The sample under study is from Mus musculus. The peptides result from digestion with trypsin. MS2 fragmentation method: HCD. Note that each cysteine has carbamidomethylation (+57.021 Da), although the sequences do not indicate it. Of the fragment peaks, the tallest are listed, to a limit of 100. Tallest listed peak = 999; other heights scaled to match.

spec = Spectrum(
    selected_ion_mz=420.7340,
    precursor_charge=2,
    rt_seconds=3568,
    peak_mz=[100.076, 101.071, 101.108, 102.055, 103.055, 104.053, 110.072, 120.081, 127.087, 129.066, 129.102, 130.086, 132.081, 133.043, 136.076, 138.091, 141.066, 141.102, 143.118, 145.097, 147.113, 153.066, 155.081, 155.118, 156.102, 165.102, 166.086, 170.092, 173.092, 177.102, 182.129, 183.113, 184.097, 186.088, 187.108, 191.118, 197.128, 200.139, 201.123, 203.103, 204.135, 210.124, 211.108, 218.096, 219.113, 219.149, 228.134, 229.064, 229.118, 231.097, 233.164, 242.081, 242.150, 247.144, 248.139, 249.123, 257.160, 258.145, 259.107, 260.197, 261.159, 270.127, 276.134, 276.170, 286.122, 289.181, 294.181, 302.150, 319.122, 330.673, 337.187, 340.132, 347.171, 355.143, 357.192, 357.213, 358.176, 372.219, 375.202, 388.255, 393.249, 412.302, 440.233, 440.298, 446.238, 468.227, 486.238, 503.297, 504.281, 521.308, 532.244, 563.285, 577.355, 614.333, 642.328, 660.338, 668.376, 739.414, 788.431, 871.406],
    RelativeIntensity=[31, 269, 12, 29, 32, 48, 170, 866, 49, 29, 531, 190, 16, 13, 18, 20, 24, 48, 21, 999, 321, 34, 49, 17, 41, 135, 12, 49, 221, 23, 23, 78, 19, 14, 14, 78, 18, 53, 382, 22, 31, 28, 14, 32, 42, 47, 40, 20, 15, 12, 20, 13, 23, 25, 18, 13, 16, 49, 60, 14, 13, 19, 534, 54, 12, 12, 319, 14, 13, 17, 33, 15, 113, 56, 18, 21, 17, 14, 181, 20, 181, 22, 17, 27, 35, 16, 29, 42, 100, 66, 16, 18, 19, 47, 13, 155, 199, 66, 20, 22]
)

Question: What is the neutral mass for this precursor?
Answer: Result 839.453 Da; calc: (m/z − 1.00728) × 2.

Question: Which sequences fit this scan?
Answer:
1. TAFQVFK | 0.99

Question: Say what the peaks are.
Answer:
mz,ion
101.071,imm Q
101.108,imm K
120.081,imm F
129.102,y1-H2O
130.086,y1-NH3
145.097,a2
147.113,y1
155.081,b2-H2O
173.092,b2
191.118,internal-AF-CO
200.139,internal-QV-CO
219.113,internal-AF
219.149,internal-VF-CO
228.134,internal-QV
247.144,internal-VF
248.139,internal-FQ-CO
261.159,y4²⁺
276.134,internal-FQ
276.170,y2-H2O
294.181,y2
302.150,b3-H2O
347.171,internal-AFQ
375.202,internal-FQV
393.249,y3
446.238,internal-AFQV
503.297,y4-H2O
504.281,y4-NH3
521.308,y4
668.376,y5
739.414,y6

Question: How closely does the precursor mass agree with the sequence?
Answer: Calculation gives m/z 420.7343, hence an error of -0.8 ppm.